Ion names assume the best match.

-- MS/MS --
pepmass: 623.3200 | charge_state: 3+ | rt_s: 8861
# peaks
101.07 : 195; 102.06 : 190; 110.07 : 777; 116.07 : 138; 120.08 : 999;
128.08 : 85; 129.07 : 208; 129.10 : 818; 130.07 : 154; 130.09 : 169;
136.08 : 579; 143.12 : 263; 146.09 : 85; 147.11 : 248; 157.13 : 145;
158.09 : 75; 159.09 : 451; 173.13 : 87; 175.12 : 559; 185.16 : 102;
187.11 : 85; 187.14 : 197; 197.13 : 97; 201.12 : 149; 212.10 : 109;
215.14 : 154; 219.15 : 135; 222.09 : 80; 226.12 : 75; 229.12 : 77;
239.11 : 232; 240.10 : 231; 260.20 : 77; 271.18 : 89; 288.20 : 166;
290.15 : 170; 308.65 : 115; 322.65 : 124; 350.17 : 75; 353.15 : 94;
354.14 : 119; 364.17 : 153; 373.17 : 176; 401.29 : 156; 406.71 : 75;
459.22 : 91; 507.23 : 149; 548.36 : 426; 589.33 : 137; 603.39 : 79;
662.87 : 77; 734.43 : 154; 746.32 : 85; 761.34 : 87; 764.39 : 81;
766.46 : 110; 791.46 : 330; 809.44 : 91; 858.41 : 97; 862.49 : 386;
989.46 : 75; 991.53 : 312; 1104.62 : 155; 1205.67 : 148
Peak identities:
mz,ion
101.07,a1
102.06,Imm-E
110.07,Imm-H
120.08,Imm-F
129.07,int(AG)
158.09,y1-NH3
159.09,Imm-W
175.12,y1
187.14,int(TL-CO)
197.13,int(TL-H2O)
215.14,int(TL)
239.11,b2-H2O
240.10,b2-NH3
271.18,y2-NH3
288.20,y2
354.14,b3-H2O
401.29,y3
548.36,y4
662.87,y11-H2O++
734.43,y5
746.32,b7-H2O
791.46,y6
862.49,y7
991.53,y8
1104.62,y9
1205.67,y10
First choice: QQN(+0.98)PGHTLEAGWFLLR, low, 55%; QQNPGHTLEAGWFLLR via the M+1 peak, very low, 35%
Either deamidation, or the instrument picked a heavier isotope.
Measured neutral mass: 1866.938 Da

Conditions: Source species: Homo sapiens. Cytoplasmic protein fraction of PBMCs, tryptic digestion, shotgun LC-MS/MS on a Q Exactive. Conditions of this sample: material: peripheral blood mononuclear cells; treatment: inflammatory stimulation; extract: cytoplasmic protein fraction; method: Q Exactive, shotgun LC-MS/MS. Cleaved with trypsin. Dissociation method: HCD.